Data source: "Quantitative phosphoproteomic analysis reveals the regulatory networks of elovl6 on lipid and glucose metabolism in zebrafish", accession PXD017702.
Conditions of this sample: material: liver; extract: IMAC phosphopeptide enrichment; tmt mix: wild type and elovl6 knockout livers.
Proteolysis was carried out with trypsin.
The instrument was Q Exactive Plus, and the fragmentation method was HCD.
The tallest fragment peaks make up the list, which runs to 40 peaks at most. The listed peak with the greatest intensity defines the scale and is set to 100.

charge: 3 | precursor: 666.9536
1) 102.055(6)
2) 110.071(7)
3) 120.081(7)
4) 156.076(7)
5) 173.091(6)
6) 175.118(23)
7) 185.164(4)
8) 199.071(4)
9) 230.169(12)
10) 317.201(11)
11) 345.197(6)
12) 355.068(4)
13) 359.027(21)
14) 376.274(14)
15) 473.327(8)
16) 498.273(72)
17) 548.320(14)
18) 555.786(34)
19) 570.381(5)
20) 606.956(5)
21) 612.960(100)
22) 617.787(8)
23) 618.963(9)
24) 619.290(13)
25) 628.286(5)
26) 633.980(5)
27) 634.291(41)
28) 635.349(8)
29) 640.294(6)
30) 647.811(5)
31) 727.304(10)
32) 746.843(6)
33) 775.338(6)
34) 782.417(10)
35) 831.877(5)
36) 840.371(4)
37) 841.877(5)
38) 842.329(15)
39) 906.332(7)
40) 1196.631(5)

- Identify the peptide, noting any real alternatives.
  {"[TMT6plex]-DM[Oxidation]DS[Phospho]DDGRFSPYLR": "very strong"}

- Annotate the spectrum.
  120.081 imm. F | 175.118 y1 | 230.169 intact tag | 317.201 a1 | 345.197 b1 | 498.273 y8++ | 548.320 y4 | 555.786 y9++ | 634.291 parent-H3PO4+++ | 635.349 y5 | 647.811 y11-H3PO4++ | 782.417 y6 | 906.332 b6-H3PO4

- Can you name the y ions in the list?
  y1, y4, y5, y6, y8 and y9.

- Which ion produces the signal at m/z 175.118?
  That's y1 at m/z 175.118, in other words the last residue (R), charge 1+.